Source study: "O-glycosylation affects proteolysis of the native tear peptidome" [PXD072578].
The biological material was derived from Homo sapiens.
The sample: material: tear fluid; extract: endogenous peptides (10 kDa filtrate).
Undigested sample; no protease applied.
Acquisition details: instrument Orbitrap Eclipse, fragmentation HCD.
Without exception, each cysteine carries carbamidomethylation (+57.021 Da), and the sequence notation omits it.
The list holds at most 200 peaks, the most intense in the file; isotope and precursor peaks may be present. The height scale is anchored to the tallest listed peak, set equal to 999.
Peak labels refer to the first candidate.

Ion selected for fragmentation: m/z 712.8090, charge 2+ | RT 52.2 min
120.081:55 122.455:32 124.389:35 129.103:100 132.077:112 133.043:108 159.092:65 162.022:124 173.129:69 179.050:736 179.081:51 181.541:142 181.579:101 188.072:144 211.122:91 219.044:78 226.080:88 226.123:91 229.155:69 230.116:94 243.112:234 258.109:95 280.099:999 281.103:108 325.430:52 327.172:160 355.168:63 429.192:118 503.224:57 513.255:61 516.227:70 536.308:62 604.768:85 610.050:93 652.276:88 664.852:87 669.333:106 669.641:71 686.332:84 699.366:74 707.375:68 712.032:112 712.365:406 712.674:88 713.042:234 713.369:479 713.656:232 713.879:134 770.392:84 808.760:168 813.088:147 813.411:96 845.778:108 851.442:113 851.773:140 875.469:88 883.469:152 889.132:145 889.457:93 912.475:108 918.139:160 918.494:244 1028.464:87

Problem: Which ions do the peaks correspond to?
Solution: y1 179.050; y2 280.099; y6 652.276; b2 243.112; b3 429.192; b4 516.227; b6 686.332; b10-H2O 1028.464; imm(W) 159.092; y2 isotope 281.103

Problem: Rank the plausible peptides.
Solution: NQWSGLSEGSVTC (confidence 0.99)

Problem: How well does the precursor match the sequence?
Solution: The m/z should be 712.8092 in theory, so the error is -0.2 ppm.

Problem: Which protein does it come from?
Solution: Lactotransferrin (LTF, P02788), residues 378 to 390.